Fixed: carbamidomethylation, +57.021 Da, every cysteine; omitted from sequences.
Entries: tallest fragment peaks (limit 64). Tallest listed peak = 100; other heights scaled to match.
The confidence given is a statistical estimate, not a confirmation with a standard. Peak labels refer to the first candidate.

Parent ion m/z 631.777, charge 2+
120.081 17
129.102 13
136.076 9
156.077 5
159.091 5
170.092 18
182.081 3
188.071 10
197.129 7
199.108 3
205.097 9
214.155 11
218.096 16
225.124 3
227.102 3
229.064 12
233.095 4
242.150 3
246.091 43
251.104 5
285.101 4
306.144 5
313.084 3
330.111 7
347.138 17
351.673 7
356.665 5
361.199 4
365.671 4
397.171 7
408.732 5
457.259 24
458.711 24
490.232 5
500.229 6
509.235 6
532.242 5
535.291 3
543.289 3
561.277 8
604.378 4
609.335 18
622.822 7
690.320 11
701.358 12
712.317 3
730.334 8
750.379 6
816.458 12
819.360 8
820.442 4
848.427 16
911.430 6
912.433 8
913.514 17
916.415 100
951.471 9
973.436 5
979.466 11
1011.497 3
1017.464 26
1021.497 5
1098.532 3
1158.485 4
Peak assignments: 205.097 y1 +W, 361.199 y2 +R, 561.277 y4 +AE, 690.320 y5 +E, 819.360 y6 +E, 916.415 y7 +P, 458.711 y7(2+), 1017.464 y8 +T, 509.235 y8(2+), 246.091 b2 +NM, 347.138 b3 +T, 500.229 y8-H2O(2+), 229.064 b2-NH3, 330.111 b3-NH3, 218.096 a2, 199.108 int(TP), 227.102 int(PE), 233.095 int(MT), 159.091 imm(W)
Potential peptides:
1) NMTPEEAERW - 99%
Matched intensity: 47% | Bond coverage: 7 of 9 | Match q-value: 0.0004 | Measured neutral mass: 1261.539 Da | Order not fixed by the main ion series: N1-M2, A7-E8

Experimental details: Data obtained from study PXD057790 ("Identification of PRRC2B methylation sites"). Sample origin: Homo sapiens. Conditions of this sample: strain: HEK 293T; extract: chymotrypsin digest. Digestion of the proteins employed chymotrypsin. The measurements used Q Exactive as the mass spectrometer and HCD for fragmentation.